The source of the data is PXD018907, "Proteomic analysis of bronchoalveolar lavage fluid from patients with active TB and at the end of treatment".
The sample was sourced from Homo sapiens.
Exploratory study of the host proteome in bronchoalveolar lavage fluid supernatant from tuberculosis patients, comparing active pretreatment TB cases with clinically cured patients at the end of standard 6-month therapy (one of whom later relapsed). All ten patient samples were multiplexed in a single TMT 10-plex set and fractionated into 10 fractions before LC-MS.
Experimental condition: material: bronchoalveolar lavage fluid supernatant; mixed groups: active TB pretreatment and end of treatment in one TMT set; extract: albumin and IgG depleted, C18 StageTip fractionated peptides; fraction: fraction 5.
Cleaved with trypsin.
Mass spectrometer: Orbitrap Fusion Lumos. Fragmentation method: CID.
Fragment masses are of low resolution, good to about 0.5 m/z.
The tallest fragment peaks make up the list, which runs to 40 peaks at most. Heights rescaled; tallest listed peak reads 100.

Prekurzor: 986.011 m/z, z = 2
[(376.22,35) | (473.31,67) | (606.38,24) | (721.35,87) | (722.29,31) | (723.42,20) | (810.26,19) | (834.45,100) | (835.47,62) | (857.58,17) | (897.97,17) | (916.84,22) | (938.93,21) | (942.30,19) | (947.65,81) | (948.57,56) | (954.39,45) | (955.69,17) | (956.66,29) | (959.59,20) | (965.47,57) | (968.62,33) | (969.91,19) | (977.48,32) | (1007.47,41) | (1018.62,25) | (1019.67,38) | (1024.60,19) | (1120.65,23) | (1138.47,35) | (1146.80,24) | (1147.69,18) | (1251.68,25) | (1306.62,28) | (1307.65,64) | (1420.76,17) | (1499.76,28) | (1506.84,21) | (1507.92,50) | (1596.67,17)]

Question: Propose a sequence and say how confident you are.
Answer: MYGISLC[+57.0215]QAILDETK[+229.1629]
Match confidence: 0.99

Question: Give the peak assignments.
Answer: 376.22 -> y1, 606.38 -> y3, 721.35 -> y4, 722.29 -> y4 iso1, 834.45 -> y5, 835.47 -> y5 iso1, 947.65 -> y6, 948.57 -> y6 iso1, 977.48 -> prec-H2O^2, 1007.47 -> b9-NH3, 1018.62 -> y7, 1024.60 -> b9, 1146.80 -> y8, 1147.69 -> y8 iso1, 1306.62 -> y9, 1506.84 -> y11

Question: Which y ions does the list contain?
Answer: y1, y3, y4, y5, y6, y7, y8, y9 and y11.

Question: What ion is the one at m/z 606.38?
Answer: The signal at m/z 606.38 corresponds to y3, namely the last 3 residues (ETK), charge 1+.

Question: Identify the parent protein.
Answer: Annexin A1 (ANXA1, P04083), residues 318 to 332.